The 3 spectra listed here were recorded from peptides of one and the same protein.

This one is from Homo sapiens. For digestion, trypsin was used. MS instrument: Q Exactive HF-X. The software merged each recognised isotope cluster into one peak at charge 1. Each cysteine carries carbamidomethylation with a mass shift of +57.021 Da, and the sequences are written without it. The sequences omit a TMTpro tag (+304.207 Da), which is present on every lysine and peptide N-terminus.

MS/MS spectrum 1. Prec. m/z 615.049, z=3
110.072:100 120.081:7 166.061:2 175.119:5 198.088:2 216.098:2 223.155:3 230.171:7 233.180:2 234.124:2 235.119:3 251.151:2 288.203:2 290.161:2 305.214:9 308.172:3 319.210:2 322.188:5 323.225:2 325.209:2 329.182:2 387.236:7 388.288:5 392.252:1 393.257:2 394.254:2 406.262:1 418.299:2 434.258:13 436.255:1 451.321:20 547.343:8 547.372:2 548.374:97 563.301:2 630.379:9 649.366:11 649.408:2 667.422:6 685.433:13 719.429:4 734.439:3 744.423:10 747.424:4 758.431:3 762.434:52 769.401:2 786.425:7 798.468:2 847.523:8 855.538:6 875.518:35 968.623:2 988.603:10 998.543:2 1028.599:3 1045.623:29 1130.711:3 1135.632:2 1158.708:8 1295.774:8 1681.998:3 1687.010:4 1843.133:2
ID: ELTNLLGLHPK (prob. 0.99)
What each peak is:
110.072 100 H immonium
120.081 7 ?
166.061 2 ?
175.119 5 ?
198.088 2 TN-H2O internal
216.098 2 TN internal
223.155 3 LH-CO internal
230.171 7 ?
233.180 2 ?
234.124 2 ?
235.119 3 HP internal
251.151 2 LH internal
288.203 2 ?
290.161 2 ?
305.214 9 intact tag
308.172 3 GLH internal
319.210 2 ?
322.188 5 ?
323.225 2 ?
325.209 2 ?
329.182 2 LTN internal
387.236 7 ?
388.288 5 ?
392.252 1 ?
393.257 2 ?
394.254 2 ?
406.262 1 a1
418.299 2 ?
434.258 13 b1
436.255 1 ?
451.321 20 y1
547.343 8 b2
547.372 2 ?
548.374 97 y2
563.301 2 ?
630.379 9 b3-H2O
649.366 11 ?
649.408 2 ?
667.422 6 y3-H2O
685.433 13 y3
719.429 4 ?
734.439 3 a4
744.423 10 b4-H2O
747.424 4 ?
758.431 3 ?
762.434 52 b4
769.401 2 ?
786.425 7 ?
798.468 2 ?
847.523 8 a5
855.538 6 y5
875.518 35 b5
968.623 2 y6
988.603 10 b6
998.543 2 ?
1028.599 3 b7-NH3
1045.623 29 b7
1130.711 3 a8
1135.632 2 ?
1158.708 8 b8
1295.774 8 b9
1681.998 3 ?
1687.010 4 ?
1843.133 2 parent

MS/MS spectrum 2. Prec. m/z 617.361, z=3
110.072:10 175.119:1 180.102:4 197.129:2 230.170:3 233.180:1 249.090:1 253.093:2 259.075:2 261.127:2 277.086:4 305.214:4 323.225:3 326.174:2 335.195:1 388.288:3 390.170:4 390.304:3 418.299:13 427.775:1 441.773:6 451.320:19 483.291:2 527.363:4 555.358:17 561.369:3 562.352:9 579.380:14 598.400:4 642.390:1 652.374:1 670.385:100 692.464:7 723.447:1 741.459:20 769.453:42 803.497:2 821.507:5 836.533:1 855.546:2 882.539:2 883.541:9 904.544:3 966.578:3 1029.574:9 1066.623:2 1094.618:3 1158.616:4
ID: LHDVLM(ox)ELQK (prob. 0.99)
What each peak is:
110.072 10 H immonium
175.119 1 ?
180.102 4 ?
197.129 2 ?
230.170 3 ?
233.180 1 ?
249.090 1 M(ox)E-CO internal
253.093 2 HD internal
259.075 2 M(ox)E-H2O internal
261.127 2 LM(ox) internal
277.086 4 M(ox)E internal
305.214 4 intact tag
323.225 3 ?
326.174 2 ?
335.195 1 ?
388.288 3 ?
390.170 4 LM(ox)E internal
390.304 3 a1
418.299 13 b1
427.775 1 ?
441.773 6 b5(2+)
451.320 19 y1
483.291 2 ?
527.363 4 a2
555.358 17 b2
561.369 3 y2-H2O
562.352 9 y2-NH3
579.380 14 y2
598.400 4 ?
642.390 1 a3
652.374 1 b3-H2O
670.385 100 b3
692.464 7 y3
723.447 1 ?
741.459 20 a4
769.453 42 b4
803.497 2 y4-H2O
821.507 5 y4
836.533 1 ?
855.546 2 ?
882.539 2 b5
883.541 9 ?
904.544 3 y5-CH4SO
966.578 3 ?
1029.574 9 b6
1066.623 2 ?
1094.618 3 b7-CH4SO
1158.616 4 b7

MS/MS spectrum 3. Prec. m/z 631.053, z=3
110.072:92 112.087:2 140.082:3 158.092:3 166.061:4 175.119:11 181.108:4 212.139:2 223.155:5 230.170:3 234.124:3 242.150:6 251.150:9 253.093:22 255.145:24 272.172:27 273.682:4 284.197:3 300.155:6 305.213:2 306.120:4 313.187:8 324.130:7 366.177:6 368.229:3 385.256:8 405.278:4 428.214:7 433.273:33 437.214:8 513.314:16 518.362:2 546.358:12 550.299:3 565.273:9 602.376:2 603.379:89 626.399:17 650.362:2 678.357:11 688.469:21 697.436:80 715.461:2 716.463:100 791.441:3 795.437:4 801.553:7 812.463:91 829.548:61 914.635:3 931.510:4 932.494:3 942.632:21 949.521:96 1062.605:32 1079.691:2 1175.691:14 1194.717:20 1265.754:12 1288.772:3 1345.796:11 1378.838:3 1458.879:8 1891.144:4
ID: QLGLLLHDAIQIPR (prob. 0.99)
What each peak is:
110.072 92 H immonium
112.087 2 R-NH3 immonium
140.082 3 ?
158.092 3 y1-NH3
166.061 4 ?
175.119 11 y1
181.108 4 ?
212.139 2 ?
223.155 5 LH-CO internal
230.170 3 ?
234.124 3 ?
242.150 6 IQ internal
251.150 9 LH internal
253.093 22 HD internal
255.145 24 y2-NH3
272.172 27 y2
273.682 4 ?
284.197 3 LGL internal
300.155 6 DAI internal
305.213 2 intact tag
306.120 4 ?
313.187 8 AIQ internal
324.130 7 HDA internal
366.177 6 LHD internal
368.229 3 y3-NH3
385.256 8 y3
405.278 4 a1
428.214 7 DAIQ internal
433.273 33 b1
437.214 8 LHDA internal
513.314 16 y4
518.362 2 a2
546.358 12 b2
550.299 3 ?
565.273 9 ?
602.376 2 ?
603.379 89 b3
626.399 17 y5
650.362 2 ?
678.357 11 ?
688.469 21 a4
697.436 80 y6
715.461 2 ?
716.463 100 b4
791.441 3 ?
795.437 4 y7-NH3
801.553 7 a5
812.463 91 y7
829.548 61 b5
914.635 3 a6
931.510 4 y8-H2O
932.494 3 y8-NH3
942.632 21 b6
949.521 96 y8
1062.605 32 y9
1079.691 2 b7
1175.691 14 y10
1194.717 20 b8
1265.754 12 b9
1288.772 3 y11
1345.796 11 y12
1378.838 3 b10
1458.879 8 y13
1891.144 4 parent

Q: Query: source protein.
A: Utrophin (UTRN, P46939).